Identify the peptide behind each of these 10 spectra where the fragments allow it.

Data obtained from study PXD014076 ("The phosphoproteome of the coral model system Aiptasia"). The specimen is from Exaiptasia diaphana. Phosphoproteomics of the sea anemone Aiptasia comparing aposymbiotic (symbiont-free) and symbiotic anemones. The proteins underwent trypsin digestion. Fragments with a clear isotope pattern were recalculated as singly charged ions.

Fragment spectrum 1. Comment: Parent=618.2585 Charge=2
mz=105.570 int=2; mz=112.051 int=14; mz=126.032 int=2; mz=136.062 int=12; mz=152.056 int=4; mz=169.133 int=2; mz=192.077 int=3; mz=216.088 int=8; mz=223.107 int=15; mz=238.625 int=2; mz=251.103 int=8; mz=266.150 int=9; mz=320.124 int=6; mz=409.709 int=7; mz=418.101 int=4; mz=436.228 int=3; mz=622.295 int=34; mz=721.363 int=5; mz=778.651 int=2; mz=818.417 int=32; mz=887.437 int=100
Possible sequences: {"SYS(ph)PVGENFR": "very strong, 99%"}
Modified residues: phosphorylation on S3
Precursor error: +0.4 ppm
Explained intensity: 78%
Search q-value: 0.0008
Neutral mass: 1234.502 Da
Ion assignments: 887.437 is y8-98 | 622.295 is y5 | 818.417 is y7 | 223.107 is a2 | 251.103 is b2 | 409.709 is y7(2+) | 320.124 is b3-98 | 721.363 is y6 | 418.101 is b3 | 436.228 is y3

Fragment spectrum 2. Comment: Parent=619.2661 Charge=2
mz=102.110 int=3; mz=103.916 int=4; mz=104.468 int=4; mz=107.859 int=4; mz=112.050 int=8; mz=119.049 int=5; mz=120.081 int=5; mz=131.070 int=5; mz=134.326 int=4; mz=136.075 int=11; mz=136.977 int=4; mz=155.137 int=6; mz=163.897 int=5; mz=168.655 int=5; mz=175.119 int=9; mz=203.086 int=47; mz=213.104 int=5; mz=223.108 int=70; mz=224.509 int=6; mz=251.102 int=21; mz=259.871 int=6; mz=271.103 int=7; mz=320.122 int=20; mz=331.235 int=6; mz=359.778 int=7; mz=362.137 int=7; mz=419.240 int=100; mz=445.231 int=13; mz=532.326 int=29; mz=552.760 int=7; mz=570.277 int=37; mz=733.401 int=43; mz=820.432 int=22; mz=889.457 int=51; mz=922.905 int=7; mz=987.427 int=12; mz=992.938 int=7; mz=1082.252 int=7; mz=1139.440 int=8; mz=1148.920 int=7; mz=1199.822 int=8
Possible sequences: {"SYS(ph)SNSLPFR": "very strong, 99%"}
Modified residues: phosphorylation on S3
Precursor error: +0.0 ppm
Explained intensity: 69%
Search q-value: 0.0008
Neutral mass: 1236.518 Da
Ion assignments: 419.240 is y3 | 223.108 is a2 | 889.457 is y8-98 | 733.401 is y6 | 570.277 is precursor-98(2+) | 532.326 is y4 | 820.432 is y7 | 251.102 is b2 | 320.122 is b3-98 | 445.231 is y8-98(2+) | 987.427 is y8 | 136.075 is Y immonium | 175.119 is y1 | 120.081 is F immonium

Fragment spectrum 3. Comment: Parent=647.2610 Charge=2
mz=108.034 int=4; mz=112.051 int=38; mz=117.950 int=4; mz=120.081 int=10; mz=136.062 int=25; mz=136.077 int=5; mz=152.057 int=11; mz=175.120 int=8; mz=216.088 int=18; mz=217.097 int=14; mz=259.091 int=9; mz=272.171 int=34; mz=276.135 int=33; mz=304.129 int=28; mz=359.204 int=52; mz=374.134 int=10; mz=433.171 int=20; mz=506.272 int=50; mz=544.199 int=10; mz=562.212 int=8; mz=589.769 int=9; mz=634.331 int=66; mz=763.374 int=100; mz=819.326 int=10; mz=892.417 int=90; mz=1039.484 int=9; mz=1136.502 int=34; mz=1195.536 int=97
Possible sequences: {"SS(ph)FEEQFSPR": "weak, 55%", "S(ph)SFEEQFSPR": "weak, 45%"}
Neutral mass: 1292.507 Da
Ion assignments for the first candidate: 763.374 is y6 | 892.417 is y7 | 634.331 is y5 | 359.204 is y3 | 506.272 is y4 | 272.171 is y2 | 276.135 is int QF | 304.129 is b3-98 | 433.171 is b4-98 | 120.081 is F immonium | 259.091 is int EE | 1039.484 is y8 | 175.120 is y1 | 562.212 is b5-98

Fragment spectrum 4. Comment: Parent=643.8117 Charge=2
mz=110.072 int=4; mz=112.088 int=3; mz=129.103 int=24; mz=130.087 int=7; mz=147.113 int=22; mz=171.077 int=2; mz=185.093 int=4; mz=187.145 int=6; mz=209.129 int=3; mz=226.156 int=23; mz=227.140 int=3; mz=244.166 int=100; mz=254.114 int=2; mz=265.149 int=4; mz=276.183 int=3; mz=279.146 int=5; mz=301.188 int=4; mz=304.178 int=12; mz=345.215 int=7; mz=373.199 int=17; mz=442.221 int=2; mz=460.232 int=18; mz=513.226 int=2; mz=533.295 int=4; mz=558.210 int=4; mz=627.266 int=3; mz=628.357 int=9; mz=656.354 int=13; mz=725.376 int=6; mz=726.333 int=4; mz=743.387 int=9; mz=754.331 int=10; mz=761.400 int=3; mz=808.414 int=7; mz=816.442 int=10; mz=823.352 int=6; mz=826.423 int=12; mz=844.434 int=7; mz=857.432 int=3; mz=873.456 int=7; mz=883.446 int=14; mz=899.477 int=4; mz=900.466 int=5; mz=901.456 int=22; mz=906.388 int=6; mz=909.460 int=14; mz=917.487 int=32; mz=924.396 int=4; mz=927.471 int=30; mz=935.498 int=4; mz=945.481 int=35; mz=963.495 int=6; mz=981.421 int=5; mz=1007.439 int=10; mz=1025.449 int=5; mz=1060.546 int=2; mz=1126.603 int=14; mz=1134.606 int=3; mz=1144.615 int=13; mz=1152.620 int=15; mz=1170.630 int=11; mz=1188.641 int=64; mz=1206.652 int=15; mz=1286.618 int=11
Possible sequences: {"RFS(ph)SPVSTTPK": "strong, 85%", "RFSS(ph)PVSTTPK": "very weak, 15%"}
Modified residues: phosphorylation on S3
Precursor error: +1.6 ppm
Explained intensity: 50%
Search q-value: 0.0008
Neutral mass: 1285.609 Da
Ion assignments for the first candidate: 244.166 is y2 | 945.481 is b9-98 | 129.103 is y1-18 | 226.156 is y2-18 | 147.113 is y1 | 460.232 is b4-98 | 373.199 is b3-98 | 656.354 is b6-98 | 304.178 is b2 | 1286.618 is precursor | 816.442 is y8 | 754.331 is b6 | 743.387 is b7-98 | 844.434 is b8-98 | 345.215 is y3 | 130.087 is y1-17 | 823.352 is b7-18 | 1025.449 is b9-18 | 279.146 is b5-98(2+) | 924.396 is b8-18 | 533.295 is y5 | 185.093 is int SP | 726.333 is a6 | 558.210 is b4 | 112.088 is R-17 immonium | 276.183 is a2 | 227.140 is y2-17 | 513.226 is b9-18(2+)

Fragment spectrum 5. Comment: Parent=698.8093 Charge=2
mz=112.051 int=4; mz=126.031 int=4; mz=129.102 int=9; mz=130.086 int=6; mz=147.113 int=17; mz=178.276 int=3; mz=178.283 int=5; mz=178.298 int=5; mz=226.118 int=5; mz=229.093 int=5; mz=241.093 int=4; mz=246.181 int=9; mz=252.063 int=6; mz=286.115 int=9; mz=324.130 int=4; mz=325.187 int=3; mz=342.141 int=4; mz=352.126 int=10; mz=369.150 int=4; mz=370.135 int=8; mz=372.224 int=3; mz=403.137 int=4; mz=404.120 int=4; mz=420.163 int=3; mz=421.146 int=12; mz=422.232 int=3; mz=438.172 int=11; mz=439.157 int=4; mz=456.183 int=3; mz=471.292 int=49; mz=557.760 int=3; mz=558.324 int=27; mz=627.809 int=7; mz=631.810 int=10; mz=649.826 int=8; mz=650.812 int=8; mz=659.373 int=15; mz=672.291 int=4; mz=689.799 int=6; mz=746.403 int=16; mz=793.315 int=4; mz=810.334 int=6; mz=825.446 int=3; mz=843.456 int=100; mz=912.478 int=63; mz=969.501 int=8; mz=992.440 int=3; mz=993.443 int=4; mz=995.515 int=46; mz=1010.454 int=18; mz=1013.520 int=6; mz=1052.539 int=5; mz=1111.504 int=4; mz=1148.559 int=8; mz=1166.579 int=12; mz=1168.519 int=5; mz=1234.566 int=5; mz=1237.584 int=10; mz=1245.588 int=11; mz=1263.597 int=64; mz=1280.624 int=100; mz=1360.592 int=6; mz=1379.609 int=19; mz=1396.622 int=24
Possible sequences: {"GGNGTS(ph)PSTSPQVK": "very strong, 99%"}
Modified residues: phosphorylation on S6
Precursor error: +0.7 ppm
Explained intensity: 48%
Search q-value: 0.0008
Neutral mass: 1395.604 Da
Ion assignments: 843.456 is y8 | 912.478 is y9-98 | 471.292 is y4 | 558.324 is y5 | 1010.454 is y9 | 147.113 is y1 | 746.403 is y7 | 659.373 is y6 | 246.181 is y2 | 129.102 is y1-18 | 286.115 is b4 | 649.826 is precursor-98(2+) | 370.135 is b5-17 | 689.799 is precursor-18(2+) | 1013.520 is y10-98 | 130.086 is y1-17 | 1168.519 is y11 | 226.118 is int PQ | 229.093 is b3 | 369.150 is b5-18 | 993.443 is y9-18+i | 1111.504 is y10 | 422.232 is y8(2+) | 992.440 is y9-18 | 325.187 is int PQV | 825.446 is y8-18 | 456.183 is b6-98

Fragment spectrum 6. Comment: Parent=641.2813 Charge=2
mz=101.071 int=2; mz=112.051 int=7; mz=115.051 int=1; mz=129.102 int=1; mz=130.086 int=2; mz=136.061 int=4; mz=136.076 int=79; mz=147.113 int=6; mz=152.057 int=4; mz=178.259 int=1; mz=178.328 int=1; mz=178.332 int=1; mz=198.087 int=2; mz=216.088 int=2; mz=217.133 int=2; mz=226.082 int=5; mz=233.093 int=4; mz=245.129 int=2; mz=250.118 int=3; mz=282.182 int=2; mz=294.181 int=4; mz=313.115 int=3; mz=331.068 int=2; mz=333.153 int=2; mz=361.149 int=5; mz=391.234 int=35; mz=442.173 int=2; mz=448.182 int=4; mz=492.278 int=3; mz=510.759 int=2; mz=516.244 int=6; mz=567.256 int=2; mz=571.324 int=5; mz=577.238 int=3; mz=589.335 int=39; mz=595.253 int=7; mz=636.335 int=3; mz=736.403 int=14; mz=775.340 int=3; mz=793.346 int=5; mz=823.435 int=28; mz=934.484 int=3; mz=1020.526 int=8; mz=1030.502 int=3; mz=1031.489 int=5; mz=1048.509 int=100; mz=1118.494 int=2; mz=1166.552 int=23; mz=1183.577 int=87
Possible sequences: {"YS(ph)QSFPTPFK": "very strong, 99%"}
Modified residues: phosphorylation on S2
Precursor error: +0.1 ppm
Explained intensity: 47%
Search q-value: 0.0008
Neutral mass: 1280.548 Da
Ion assignments: 136.076 is Y immonium | 589.335 is y5 | 391.234 is y3 | 823.435 is y7 | 736.403 is y6 | 595.253 is b5-98 | 147.113 is y1 | 571.324 is y5-18 | 361.149 is b3-98 | 793.346 is b7-98 | 294.181 is y2 | 233.093 is b2-98 | 448.182 is b4-98 | 492.278 is y4 | 331.068 is b2 | 1118.494 is y9 | 101.071 is Q immonium | 217.133 is int FP-28 | 245.129 is int FP | 510.759 is y9-98(2+) | 130.086 is y1-17 | 129.102 is y1-18

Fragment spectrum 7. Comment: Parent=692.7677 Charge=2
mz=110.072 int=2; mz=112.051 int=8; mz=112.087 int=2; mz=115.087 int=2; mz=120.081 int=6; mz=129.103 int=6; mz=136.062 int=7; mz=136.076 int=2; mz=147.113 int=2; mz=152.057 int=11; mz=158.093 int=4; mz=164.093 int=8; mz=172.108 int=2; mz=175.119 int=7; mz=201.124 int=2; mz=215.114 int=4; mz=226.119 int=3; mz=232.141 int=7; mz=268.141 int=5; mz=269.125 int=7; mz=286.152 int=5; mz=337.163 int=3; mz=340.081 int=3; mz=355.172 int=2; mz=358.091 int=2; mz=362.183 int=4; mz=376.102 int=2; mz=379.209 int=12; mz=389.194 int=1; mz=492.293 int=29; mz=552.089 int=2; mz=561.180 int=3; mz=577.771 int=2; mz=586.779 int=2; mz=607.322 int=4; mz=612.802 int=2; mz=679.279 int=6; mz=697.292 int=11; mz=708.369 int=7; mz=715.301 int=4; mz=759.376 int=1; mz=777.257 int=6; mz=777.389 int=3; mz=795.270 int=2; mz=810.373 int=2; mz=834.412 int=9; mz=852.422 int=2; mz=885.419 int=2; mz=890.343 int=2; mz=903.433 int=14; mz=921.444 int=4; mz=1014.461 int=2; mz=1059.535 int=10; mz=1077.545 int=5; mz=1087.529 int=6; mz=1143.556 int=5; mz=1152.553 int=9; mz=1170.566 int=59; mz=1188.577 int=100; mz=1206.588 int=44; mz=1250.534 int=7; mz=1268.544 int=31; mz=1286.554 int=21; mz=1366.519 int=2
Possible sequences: {"ERS(ph)GS(ph)TDIFGR": "strong, 95%"}
Modified residues: phosphorylation on S3 and phosphorylation on S5
Precursor error: -0.9 ppm
Explained intensity: 22%
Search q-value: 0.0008
Neutral mass: 1383.521 Da
Ion assignments: 492.293 is y4 | 379.209 is y3 | 834.412 is y8-98 | 175.119 is y1 | 708.369 is y6 | 232.141 is y2 | 269.125 is b2-17 | 120.081 is F immonium | 286.152 is b2 | 268.141 is b2-18 | 607.322 is y5 | 215.114 is y2-17 | 158.093 is y1-17 | 362.183 is y3-17 | 777.389 is y7-98 | 112.087 is R-17 immonium | 795.270 is b7-98 | 355.172 is b3-98

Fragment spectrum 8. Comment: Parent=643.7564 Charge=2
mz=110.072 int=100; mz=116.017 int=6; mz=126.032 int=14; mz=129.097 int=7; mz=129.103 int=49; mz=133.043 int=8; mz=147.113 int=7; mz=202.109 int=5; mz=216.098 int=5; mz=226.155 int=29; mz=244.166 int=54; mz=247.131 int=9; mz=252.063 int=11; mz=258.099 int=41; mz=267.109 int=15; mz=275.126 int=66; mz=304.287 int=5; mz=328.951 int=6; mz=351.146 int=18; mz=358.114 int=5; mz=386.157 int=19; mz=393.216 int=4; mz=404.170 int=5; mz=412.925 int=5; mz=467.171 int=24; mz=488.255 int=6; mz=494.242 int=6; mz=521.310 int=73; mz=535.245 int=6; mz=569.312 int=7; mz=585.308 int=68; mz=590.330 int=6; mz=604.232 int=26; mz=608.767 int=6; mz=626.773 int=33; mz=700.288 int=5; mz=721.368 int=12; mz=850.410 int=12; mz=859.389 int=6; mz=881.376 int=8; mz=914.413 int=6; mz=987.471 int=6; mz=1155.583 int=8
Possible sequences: {"HHEMS(ph)PPM(ox)PK": "very strong, 99%"}
Modified residues: phosphorylation on S5 and oxidation on M8
Precursor error: -0.2 ppm
Explained intensity: 67%
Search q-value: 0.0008
Neutral mass: 1285.498 Da
Ion assignments: 110.072 is H immonium | 521.310 is y5-64 | 585.308 is y5 | 275.126 is b2 | 244.166 is y2 | 129.103 is y1-18 | 226.155 is y2-18 | 604.232 is b5-98 | 386.157 is b3-18 | 351.146 is b6-98(2+) | 267.109 is int HE | 247.131 is a2 | 147.113 is y1 | 914.413 is y8-98 | 488.255 is y4 | 404.170 is b3

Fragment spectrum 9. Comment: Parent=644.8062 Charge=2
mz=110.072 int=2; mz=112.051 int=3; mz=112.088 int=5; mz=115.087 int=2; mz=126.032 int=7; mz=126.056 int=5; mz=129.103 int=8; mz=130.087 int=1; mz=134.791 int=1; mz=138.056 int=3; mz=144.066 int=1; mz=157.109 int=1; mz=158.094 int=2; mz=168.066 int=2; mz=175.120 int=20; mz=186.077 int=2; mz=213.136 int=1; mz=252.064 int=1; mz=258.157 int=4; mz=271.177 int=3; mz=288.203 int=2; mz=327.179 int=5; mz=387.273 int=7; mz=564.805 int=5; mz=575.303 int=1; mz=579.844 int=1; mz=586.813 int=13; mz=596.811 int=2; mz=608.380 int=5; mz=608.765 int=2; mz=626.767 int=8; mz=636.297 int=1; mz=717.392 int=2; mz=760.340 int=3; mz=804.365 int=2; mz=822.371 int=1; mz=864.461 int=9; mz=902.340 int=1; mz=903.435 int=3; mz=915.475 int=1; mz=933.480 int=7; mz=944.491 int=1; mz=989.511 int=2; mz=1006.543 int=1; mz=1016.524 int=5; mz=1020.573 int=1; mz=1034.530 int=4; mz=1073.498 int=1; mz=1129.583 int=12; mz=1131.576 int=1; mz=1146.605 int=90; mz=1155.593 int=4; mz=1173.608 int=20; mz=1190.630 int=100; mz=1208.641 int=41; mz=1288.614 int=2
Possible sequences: {"RTS(ph)FSNEVLR": "very strong, 98%"}
Modified residues: phosphorylation on S3
Precursor error: +0.5 ppm
Explained intensity: 19%
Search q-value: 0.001
Neutral mass: 1287.598 Da
Ion assignments: 175.120 is y1 | 864.461 is y7 | 387.273 is y3 | 933.480 is y8-98 | 1016.524 is b9-98 | 327.179 is b3-98 | 112.088 is R-17 immonium | 258.157 is b2 | 1034.530 is y9-98 | 903.435 is b8-98 | 271.177 is y2-17 | 1288.614 is precursor | 804.365 is b7-98 | 288.203 is y2 | 717.392 is y6 | 158.094 is y1-17 | 636.297 is precursor-17(2+) | 902.340 is b7 | 157.109 is y1-18

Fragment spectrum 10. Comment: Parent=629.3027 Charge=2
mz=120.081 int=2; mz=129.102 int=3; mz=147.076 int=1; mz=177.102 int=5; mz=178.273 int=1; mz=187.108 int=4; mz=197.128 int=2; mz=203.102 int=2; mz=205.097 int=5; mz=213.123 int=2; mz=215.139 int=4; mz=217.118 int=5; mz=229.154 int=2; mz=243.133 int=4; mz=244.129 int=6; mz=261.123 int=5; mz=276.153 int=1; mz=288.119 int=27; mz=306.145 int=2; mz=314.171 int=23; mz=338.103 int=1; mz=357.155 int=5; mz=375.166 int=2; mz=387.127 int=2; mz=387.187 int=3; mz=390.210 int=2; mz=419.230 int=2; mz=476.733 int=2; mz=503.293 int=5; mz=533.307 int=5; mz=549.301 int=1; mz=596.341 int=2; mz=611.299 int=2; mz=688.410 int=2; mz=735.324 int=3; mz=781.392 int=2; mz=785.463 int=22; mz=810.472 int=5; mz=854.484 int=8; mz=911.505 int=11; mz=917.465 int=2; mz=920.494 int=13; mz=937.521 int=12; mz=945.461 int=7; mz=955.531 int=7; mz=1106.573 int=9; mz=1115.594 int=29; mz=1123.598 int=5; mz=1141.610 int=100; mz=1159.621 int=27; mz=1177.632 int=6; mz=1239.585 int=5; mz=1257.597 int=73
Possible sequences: {"GFTS(ph)PGKLNTR": "strong, 90%"}
Modified residues: phosphorylation on S4
Precursor error: -0.5 ppm
Explained intensity: 28%
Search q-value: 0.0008
Neutral mass: 1256.591 Da
Ion assignments: 1257.597 is precursor | 785.463 is y7 | 854.484 is y8-98 | 955.531 is y9-98 | 177.102 is a2 | 503.293 is y4 | 205.097 is b2 | 390.210 is y3 | 688.410 is y6 | 120.081 is F immonium | 375.166 is b4-98 | 476.733 is y8(2+) | 306.145 is b3